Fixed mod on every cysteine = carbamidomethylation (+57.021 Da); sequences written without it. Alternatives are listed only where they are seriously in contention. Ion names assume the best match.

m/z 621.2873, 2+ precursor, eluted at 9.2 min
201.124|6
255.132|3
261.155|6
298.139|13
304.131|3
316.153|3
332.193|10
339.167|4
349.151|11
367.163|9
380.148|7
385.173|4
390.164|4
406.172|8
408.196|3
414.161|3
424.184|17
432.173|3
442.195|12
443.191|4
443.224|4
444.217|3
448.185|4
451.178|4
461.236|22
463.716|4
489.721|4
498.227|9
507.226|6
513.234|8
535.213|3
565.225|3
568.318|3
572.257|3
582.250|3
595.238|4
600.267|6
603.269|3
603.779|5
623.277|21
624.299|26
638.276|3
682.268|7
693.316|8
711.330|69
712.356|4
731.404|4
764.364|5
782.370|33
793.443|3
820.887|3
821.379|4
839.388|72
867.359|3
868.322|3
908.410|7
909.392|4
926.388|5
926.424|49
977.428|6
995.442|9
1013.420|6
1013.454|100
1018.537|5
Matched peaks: 201.124: a2; 261.155: y2; 298.139: b3-H2O; 316.153: b3; 332.193: y3; 380.148: internal SYE; 385.173: b4-H2O; 442.195: b5-H2O; 443.224: y4-H2O; 461.236: y4; 463.716: y9^2+; 498.227: y10-H2O^2+; 507.226: y10^2+; 513.234: b6-H2O; 600.267: b7-H2O; 624.299: y5; 693.316: y6-H2O; 711.330: y6; 764.364: y7-H2O; 782.370: y7; 821.379: y8-H2O; 839.388: y8; 908.410: y9-H2O; 909.392: y9-NH3; 926.424: y9; 995.442: y10-H2O; 1013.454: y10
Assignment: EVSSGASYEANK
Conf.: 99%
Also possible: none
Chemical formula: C51H80N14O22 | Error: +2.3 ppm | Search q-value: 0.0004 | Source protein: Uncharacterized protein (EDS130_LOCUS8508, A0A815FEY7) | Protein positions: 17-28 | Order taken from the database: E1-V2, N11-K12

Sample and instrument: The specimen is from Adineta vaga. The sample: material: whole animal soluble protein extract. Protein cleavage by trypsin. Source instrument: timsTOF Pro.